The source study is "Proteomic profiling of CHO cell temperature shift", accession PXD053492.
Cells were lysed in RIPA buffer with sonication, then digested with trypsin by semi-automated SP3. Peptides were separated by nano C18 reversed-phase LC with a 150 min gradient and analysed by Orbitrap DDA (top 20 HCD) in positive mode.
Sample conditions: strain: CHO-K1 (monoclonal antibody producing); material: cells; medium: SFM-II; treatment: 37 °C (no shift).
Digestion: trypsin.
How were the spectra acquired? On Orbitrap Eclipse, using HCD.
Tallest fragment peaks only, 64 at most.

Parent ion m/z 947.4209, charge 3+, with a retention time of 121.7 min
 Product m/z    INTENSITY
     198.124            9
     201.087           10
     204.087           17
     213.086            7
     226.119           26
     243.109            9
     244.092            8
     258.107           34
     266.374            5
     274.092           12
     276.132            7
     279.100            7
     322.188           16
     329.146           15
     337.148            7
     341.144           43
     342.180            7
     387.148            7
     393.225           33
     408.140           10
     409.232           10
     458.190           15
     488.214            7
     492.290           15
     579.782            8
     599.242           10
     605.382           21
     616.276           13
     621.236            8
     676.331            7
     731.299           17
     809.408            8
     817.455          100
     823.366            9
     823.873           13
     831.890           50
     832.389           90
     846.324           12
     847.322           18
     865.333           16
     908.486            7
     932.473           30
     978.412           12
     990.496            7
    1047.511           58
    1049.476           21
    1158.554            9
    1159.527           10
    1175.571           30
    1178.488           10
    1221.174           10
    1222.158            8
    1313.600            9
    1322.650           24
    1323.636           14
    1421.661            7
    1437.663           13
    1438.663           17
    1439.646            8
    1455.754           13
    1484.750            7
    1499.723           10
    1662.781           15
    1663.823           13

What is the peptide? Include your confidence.
DAAAEYDELAEPQDFQDDPDIVAFR [99%]

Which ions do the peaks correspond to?
198.124 is int(PQ-CO), 201.087 is int(AE), 213.086 is int(DP), 226.119 is int(PQ), 244.092 is int(QD), 258.107 is b3, 276.132 is int(FQ), 279.100 is int(YD), 322.188 is y2, 329.146 is b4, 341.144 is int(PQD), 393.225 is y3, 408.140 is int(EYD), 409.232 is y7^2, 458.190 is b5, 488.214 is int(PQDF), 492.290 is y4, 579.782 is y10-NH3^2, 605.382 is y5, 616.276 is int(PQDFQ), 731.299 is int(PQDFQD), 817.455 is y7, 823.366 is y14-NH3^2, 823.873 is y14-NH3^2 isotope, 831.890 is y14^2, 832.389 is y14^2 isotope, 847.322 is b8-H2O, 865.333 is b8, 932.473 is y8, 978.412 is b9, 1047.511 is y9, 1158.554 is y10-NH3, 1175.571 is y10, 1178.488 is b11, 1322.650 is y11, 1437.663 is y12, 1438.663 is y12 isotope, 1662.781 is y14

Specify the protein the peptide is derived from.
Dynactin subunit 4 (Dctn4, A0A8C2LBV3), residues 378 to 402; number of other genes with the same peptide: 1.

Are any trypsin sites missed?
No.

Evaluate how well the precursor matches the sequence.
Referenced to the computed m/z of 947.4226, the error is -1.8 ppm.

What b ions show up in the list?
b3, b4, b5, b8, b9 and b11.